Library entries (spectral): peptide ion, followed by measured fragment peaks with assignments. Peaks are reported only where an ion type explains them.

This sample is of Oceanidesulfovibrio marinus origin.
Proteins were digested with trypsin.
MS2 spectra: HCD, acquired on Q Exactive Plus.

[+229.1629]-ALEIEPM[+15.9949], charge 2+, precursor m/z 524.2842
102.0554	4	imm(E)
166.0532	31	y1
199.1076	21	y2-CH4SO
230.1700	7	cleaved tag
245.0956	2	y2-H2O
263.1057	100	y2
273.2121	2	a1
301.2070	8	b1
374.1381	2	y3-H2O
386.2960	2	a2
414.2909	7	b2
515.3389	5	a3
543.3337	35	b3
628.4233	3	a4
656.4178	21	b4
757.4655	8	a5
785.4606	31	b5
Estimated probability: 99%

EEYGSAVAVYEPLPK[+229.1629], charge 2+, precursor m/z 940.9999
136.0754	12	imm(Y)
230.1699	15	cleaved tag
259.0921	8	b2
293.1125	4	internal-EY
376.2754	8	y1
404.1447	4	b3-H2O
422.1547	3	b3
461.1659	4	b4-H2O
473.3278	100	y2
548.1988	4	b5-H2O
586.4124	4	y3
619.2344	7	b6-H2O
637.2449	5	b6
683.4647	70	y4
718.3031	5	b7-H2O
736.3149	5	b7
789.3392	6	b8-H2O
794.4973	10	y5-H2O
807.3498	6	b8
812.5079	11	y5
975.5705	30	y6
1074.6392	12	y7
1145.6758	19	y8
1244.7461	5	y9
Estimated probability: 99%

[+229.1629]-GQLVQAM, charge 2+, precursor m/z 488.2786
101.0713	30	imm(Q)
104.0531	11	imm(M)
150.0582	68	y1
172.1077	4	internal-QA-CO
200.1022	6	internal-QA
221.0952	31	y2
228.1340	7	internal-VQ
230.1697	3	cleaved tag
331.1429	13	y3-H2O
349.1537	2	y3
387.2556	2	a2
415.2495	45	b2
500.3388	13	a3
528.3339	100	b3
599.4077	10	a4
627.4022	68	b4
727.4650	5	a5
755.4609	28	b5
826.4976	4	b6
Estimated probability: 98%